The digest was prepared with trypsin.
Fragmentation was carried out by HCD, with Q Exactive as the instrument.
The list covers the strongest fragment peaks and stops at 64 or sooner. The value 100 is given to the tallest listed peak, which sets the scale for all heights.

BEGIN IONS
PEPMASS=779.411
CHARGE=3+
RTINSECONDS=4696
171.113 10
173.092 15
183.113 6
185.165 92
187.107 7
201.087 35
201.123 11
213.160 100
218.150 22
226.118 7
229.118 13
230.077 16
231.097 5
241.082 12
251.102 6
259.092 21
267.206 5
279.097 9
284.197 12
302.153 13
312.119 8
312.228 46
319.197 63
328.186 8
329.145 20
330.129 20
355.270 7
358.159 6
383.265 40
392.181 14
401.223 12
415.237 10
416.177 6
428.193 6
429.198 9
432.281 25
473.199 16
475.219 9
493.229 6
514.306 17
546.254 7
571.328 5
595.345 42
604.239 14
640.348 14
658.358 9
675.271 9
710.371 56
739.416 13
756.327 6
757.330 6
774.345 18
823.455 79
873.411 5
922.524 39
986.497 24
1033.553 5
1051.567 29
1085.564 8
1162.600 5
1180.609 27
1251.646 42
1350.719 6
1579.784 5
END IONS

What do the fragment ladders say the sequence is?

Precursor (3+) at m/z 779.411: neutral mass 2335.211 Da.

y ions read from the C-terminal end; the starting point is water plus a proton (19.018):
y2 218.150: +199.132 = a gap consistent with A + K
y3 319.197: +101.047 = T
y4 432.281: +113.084 = L/I
y5 595.345: +163.064 = Y
y6 710.371: +115.026 = D
y7 823.455: +113.084 = L/I
y8 922.524: +99.069 = V
y9 1051.567: +129.043 = E
y10 1180.609: +129.042 = E
y11 1251.646: +71.037 = A
y12 1350.719: +99.073 = V
y14 1579.784: +229.065 = a gap consistent with D + N
Step from the final y ion to the whole peptide (MH+): 756.43 = a gap (residues unknown)

Beginning at a proton (1.007), read the b ions from the N-terminus:
b2 213.160: +212.153 = a gap consistent with L/I + V
b3 312.228: +99.068 = V
b4 383.265: +71.037 = A
b5 514.306: +131.041 = M
b6 571.328: +57.022 = G
b7 658.358: +87.030 = S
b? 986.497: +328.139 = a gap (residues unknown)
b? 1085.564: +99.067 = V

From b 658.358, y 1579.784 and the neutral mass: 99.08 = V

From these steps alone: (212.153 Da)VAMGSV(229.065 Da)VAEEVLDYLT(199.132 Da). L stands for leucine or isoleucine, which have the same mass.

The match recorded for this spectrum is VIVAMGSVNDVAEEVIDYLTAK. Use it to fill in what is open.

212.153 = VI (calculated 212.152)
229.065 = ND (calculated 229.070)
199.132 = AK (calculated 199.132)
Peptide mass: 2335.198 Da (calculated).

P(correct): 99%
Peak assignments: 213.160 is b2, 185.165 is a2, 823.455 is y7, 319.197 is y3, 710.371 is y6, 312.228 is b3, 595.345 is y5, 1251.646 is y11, 383.265 is b4, 922.524 is y8, 201.087 is internal AE, 1051.567 is y9, 1180.609 is y10, 432.281 is y4, 986.497 is b10, 218.150 is y2, 259.092 is internal EE, 330.129 is internal AEE, 329.145 is internal VND, 514.306 is b5, 230.077 is internal ND, 173.092 is internal TA, 640.348 is b7-H2O, 392.181 is internal IDY, 739.416 is b8-H2O, 302.153 is internal VAM, 229.118 is internal EV, 241.082 is internal EE-H2O, 284.197 is internal IVA, 201.123 is y2-NH3, 171.113 is internal VA, 415.237 is internal IVAM, 279.097 is internal DY, 429.198 is internal VAEE, 658.358 is b7, 328.186 is internal VID, 312.119 is internal AEE-H2O, 1085.564 is b11, 355.270 is a4, 187.107 is internal SV, 251.102 is internal DY-CO, 358.159 is internal EEV, 416.177 is internal SVND, 493.229 is internal DYLT, 1350.719 is y12, 571.328 is b6, 1162.600 is y10-H2O, 1579.784 is y14, 1033.553 is y9-H2O, 231.097 is internal EE-CO